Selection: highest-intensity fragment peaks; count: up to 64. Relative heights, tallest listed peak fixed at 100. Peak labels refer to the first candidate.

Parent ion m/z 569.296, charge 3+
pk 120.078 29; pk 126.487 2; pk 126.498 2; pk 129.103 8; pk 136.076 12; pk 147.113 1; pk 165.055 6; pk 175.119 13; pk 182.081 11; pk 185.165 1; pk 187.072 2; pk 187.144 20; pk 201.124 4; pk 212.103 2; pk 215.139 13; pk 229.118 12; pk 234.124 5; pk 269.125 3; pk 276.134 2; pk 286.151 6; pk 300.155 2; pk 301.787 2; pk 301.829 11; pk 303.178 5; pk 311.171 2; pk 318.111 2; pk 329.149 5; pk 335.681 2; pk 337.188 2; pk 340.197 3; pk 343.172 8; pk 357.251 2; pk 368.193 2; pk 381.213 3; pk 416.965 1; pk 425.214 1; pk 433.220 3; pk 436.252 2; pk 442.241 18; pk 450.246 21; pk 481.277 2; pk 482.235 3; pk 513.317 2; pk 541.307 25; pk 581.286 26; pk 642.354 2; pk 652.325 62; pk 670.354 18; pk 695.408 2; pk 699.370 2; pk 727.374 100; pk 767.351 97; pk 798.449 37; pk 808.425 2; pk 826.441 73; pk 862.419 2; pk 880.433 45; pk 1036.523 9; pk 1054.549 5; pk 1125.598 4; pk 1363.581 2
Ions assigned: 175.119: y1, 303.178: y2, 450.246: y3, 581.286: y4, 652.325: y5, 767.351: y6, 880.433: y7, 1036.523: y9, 343.172: b3, 442.241: b4, 541.307: b5, 670.354: b6, 335.681: b6++, 727.374: b7, 826.441: b8, 1054.549: b10, 1125.598: b11, 286.151: y2-NH3, 433.220: y3-NH3, 862.419: y7-H2O, 425.214: b4-NH3, 808.425: b8-H2O, 513.317: a5, 642.354: a6, 798.449: a8, 187.072: internal AD, 201.124: internal VE-CO, 229.118: internal VE, 276.134: internal FQ, 300.155: internal IDA, 318.111: internal DAM
Likeliest peptide: RADVVEGVIDAMFQR
Confidence: 99%
Modifications: none; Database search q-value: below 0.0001; Protein: Exocyst complex component Sec6 (SMACR_04092, A0A8S8ZH02); Taxon: Sordaria macrospora; Observed mass: 1704.866 Da

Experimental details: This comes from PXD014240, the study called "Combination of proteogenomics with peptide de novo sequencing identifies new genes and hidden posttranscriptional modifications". Organism: Sordaria macrospora. Sample conditions: strain: R19027 (wild type); genotype: wild type; genome: PRJNA391581; material: mycelium; time: 7 days; medium: BMM liquid medium; method: trypsin digestion, pH 8. Proteins were cut into peptides with trypsin.